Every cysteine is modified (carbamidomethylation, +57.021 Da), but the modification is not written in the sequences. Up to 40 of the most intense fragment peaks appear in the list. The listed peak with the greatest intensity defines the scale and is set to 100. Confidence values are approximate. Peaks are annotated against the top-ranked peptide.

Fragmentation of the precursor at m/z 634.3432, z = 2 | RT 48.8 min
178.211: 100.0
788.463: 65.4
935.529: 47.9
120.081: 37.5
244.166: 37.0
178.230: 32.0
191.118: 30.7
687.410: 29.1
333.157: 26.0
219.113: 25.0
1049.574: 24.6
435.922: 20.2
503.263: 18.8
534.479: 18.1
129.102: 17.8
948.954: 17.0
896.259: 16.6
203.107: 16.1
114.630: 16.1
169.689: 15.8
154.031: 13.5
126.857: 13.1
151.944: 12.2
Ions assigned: {"y(6)": 687.410, "y(7) +T": 788.463, "y(8) +F": 935.529, "y(9) +N": 1049.574, "b(2) +FA": 219.113, "b(3) +N": 333.157, "y(1)-H2O": 129.102, "a(2)": 191.118, "imm F": 120.081}
Possible identities:
  FANFTGGK[GG]IAK	probable
PTMs: a diglycine remnant of ubiquitin on K8 | Molecular formula: C58H90N16O16 | Calculated monoisotopic mass: 1266.6721 Da | Matched intensity: 47% | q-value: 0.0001 | From protein: Ubiquitin carboxyl-terminal hydrolase 42 (USP42, Q9H9J4) | Location: 320-330 | Protein's organism: Homo sapiens | Neutral mass: 1266.672 Da

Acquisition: Species of origin: Homo sapiens. Conditions of this sample: strain: HEK293T; material: cells; genotype: mysterin RING finger and ATPase mutant (H4014N/K2426A/K2775A) overexpression; extract: K-ε-GG ubiquitin remnant peptide enrichment. Digestion protease: trypsin. Instrument: Orbitrap Fusion Lumos (fragmentation by HCD).